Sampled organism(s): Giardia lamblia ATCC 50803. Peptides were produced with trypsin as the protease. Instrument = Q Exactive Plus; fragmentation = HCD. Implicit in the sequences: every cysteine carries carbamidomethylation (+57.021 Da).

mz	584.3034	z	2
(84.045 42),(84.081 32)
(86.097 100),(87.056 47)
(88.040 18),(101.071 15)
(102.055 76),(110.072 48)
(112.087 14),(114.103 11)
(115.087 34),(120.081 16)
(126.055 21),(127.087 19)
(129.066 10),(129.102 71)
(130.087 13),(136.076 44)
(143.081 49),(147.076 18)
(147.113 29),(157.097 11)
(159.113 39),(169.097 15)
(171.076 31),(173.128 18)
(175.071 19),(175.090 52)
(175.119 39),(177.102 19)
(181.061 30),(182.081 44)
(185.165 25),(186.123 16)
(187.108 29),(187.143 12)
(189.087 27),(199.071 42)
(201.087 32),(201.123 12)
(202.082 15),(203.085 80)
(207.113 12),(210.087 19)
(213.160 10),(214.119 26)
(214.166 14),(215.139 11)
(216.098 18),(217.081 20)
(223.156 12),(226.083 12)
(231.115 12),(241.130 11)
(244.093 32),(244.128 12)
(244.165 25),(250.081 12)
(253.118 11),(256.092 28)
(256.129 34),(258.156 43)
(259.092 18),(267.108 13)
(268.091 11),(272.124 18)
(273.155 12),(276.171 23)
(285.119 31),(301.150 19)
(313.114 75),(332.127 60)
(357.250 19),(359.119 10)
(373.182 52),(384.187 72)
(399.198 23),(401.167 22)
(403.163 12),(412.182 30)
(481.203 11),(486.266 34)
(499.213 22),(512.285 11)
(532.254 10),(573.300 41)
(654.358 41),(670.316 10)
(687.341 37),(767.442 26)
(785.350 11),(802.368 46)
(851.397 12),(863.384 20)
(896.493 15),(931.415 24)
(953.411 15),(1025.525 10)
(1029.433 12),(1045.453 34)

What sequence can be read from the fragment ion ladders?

Given a precursor m/z of 584.3034 and a charge of 2+, the neutral mass equals 1166.592 Da.

y ions read from the C-terminal end; the starting point is water plus a proton (19.018):
y1 147.113: +128.095 = K
y3 399.198: +252.085 = a gap consistent with D + H
y4 512.285: +113.087 = L/I
y6 654.358: +142.073 = tentatively A + A
y7 767.442: +113.084 = L/I
y8 896.493: +129.051 = E
y9 1025.525: +129.032 = E
From the last y ion to the intact peptide (MH+): 142.07 = tentatively A + A

b ions read from the N-terminal end; the starting point is a proton (1.007):
b2 143.081: +142.074 = tentatively A + A
b3 272.124: +129.043 = E
b4 401.167: +129.043 = E

The steps fix [142.074 Da]EEL[142.073 Da]L[252.085 Da]K, where a mass stands for residues that they leave open. L is written for L/I.

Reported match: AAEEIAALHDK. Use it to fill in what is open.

AA accounts for the 142.074 gap (calc. 142.074).
AA accounts for the 142.073 gap (calc. 142.074).
HD accounts for the 252.085 gap (calc. 252.086).
The whole peptide comes to 1166.593 Da, against 1166.592 measured.

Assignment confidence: 99%
Marked peaks: {"immonium E-H2O": 84.045, "immonium K-NH3": 84.081, "immonium L/I": 86.097, "immonium D": 88.040, "immonium E": 102.055, "immonium H": 110.072, "a2": 115.087, "y1-H2O": 129.102, "y1-NH3": 130.087, "b2": 143.081, "y1": 147.113, "a3": 244.128, "b3": 272.124, "y3": 399.198, "b4": 401.167, "y4": 512.285, "y6": 654.358, "y7": 767.442, "y8": 896.493, "y9": 1025.525}